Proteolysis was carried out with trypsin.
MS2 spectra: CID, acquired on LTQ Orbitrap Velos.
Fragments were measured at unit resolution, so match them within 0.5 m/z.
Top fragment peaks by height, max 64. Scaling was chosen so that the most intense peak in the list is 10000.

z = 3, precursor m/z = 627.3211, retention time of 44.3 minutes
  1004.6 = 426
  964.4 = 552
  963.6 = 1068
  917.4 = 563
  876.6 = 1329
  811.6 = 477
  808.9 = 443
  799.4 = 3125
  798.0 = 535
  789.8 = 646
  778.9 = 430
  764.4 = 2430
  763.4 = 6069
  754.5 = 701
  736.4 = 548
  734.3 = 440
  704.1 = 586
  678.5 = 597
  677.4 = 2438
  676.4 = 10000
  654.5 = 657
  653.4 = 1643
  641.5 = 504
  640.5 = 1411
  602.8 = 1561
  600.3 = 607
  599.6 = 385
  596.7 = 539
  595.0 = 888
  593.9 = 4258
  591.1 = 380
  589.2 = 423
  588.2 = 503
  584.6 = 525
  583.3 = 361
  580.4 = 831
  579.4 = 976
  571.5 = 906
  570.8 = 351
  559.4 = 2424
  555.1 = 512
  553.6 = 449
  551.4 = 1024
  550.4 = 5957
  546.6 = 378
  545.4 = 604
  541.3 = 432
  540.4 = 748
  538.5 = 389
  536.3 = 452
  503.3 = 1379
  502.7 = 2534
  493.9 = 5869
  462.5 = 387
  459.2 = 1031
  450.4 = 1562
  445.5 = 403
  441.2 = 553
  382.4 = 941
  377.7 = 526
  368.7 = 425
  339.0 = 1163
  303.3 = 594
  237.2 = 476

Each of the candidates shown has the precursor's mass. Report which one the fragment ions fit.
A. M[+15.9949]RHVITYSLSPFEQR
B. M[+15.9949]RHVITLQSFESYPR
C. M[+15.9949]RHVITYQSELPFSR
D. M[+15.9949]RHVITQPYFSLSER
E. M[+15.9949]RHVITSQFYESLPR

Choice A (M[+15.9949]RHVITYSLSPFEQR). Per candidate, the matched b and y ions number 20 for A, 7 for B, 9 for C, 7 for D and 8 for E.

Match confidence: very strong
Annotation:
ion	m/z
y2	303.3
y5++	339.0
b6++	377.7
y6++	382.4
b3	441.2
b7-H2O++	450.4
b7++	459.2
b8-H2O++	493.9
b8++	502.7
b4	540.4
b9-H2O++	550.4
b9++	559.4
y4	579.4
b10-H2O++	593.9
b10++	602.8
b5	653.4
b5 iso1	654.5
y5	676.4
y5 iso1	677.4
b6-H2O	736.4
b6	754.5
y6	763.4
y6 iso1	764.4
y7	876.6
b7	917.4
y8	963.6
y8 iso1	964.4
b8	1004.6